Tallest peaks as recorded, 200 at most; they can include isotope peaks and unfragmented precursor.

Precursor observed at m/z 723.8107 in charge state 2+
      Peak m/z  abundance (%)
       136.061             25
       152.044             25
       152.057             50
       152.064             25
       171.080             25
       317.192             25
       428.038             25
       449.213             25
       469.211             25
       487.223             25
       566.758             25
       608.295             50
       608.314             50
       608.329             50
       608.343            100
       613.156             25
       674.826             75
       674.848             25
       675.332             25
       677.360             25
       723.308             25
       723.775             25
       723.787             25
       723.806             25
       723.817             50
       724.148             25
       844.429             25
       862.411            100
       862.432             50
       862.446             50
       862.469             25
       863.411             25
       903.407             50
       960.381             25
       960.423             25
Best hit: SEGGGVGGAS[+79.9663]PGHAAR
Estimated confidence: good, 90%
Modified residues: phosphorylation on S10; Elemental formula: C54H88N21O24P; Intensity explained: 27%; Cleavages seen: 3 of 15; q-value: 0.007; Organism: Chlamydomonas reinhardtii; Observed mass: 1445.607 Da
Fragment annotation: [(317.192, "y3"), (608.329, "y6"), (960.423, "y10"), (487.223, "b6"), (677.360, "y7-H3PO4"), (862.432, "y10-H3PO4"), (469.211, "b6-H2O"), (674.826, "precursor-H3PO4++"), (723.806, "precursor++"), (675.332, "precursor-H3PO4++ isotope")]

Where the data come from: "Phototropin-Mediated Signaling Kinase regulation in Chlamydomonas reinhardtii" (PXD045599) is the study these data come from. organism=Chlamydomonas reinhardtii. Phosphoproteomics of Chlamydomonas reinhardtii wild type and phototropin mutant cells to find kinases in the phototropin signaling pathway. Cells were dark acclimated and then exposed to blue light. Digestion protease: trypsin. Measured on TripleTOF 5600.